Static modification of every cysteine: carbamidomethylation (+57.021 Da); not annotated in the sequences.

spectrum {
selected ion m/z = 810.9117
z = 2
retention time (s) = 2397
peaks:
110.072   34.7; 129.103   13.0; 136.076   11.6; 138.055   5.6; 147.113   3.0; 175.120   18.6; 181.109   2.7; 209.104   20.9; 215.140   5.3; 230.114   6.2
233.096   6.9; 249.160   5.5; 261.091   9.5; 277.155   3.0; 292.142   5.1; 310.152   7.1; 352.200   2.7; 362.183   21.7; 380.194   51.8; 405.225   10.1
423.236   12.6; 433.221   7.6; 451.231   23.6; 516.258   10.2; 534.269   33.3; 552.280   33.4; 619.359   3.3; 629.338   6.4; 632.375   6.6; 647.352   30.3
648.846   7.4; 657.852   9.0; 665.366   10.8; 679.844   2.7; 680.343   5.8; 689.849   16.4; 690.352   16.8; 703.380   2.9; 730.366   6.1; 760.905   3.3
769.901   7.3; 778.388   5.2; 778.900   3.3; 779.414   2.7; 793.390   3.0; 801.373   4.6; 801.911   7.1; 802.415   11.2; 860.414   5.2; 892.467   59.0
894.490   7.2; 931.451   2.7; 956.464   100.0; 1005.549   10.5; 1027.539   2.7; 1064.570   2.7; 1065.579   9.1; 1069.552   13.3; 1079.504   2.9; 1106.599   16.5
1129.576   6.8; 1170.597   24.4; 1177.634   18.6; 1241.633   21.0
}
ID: EIHATIPETGLM(ox)HR [0.99]
Explained intensity: 79%
Protein match: Nuclear exosome regulator NRDE2 (NRDE2, Q9H7Z3)
Organism: Homo sapiens
Observed mass: 1619.809 Da
Order not shown by the fragments: E1-I2, P7-E8, T9-H13
Peak labels:
  110.072 immonium H
  175.120 y1+
  181.109 internal-HA-CO
  209.104 internal-HA
  215.140 a2+
  292.142 internal-HAT-H2O
  310.152 internal-HAT
  352.200 a3+
  362.183 b3-H2O+
  380.194 b3+
  423.236 a4+
  433.221 b4-H2O+
  451.231 b4+
  516.258 b10-H2O++
  534.269 b5-H2O+
  552.280 b5+
  647.352 b6-H2O+
  657.852 y12-CH4SO++
  665.366 b6+
  689.849 y12++
  690.352 y12++ 13C
  730.366 y6+
  801.911 precursor-H2O++
  802.415 precursor-H2O++ 13C
  892.467 y8-CH4SO+
  956.464 y8+
  1005.549 y9-CH4SO+
  1069.552 y9+
  1106.599 y10-CH4SO+
  1170.597 y10+
  1177.634 y11-CH4SO+
  1241.633 y11+

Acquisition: Origin (species): Homo sapiens. Sample conditions: material: bladder tissue; method: LC-MS/MS, Q Exactive HF. Peptides were generated by digestion with trypsin. The experiment used HCD for fragmentation.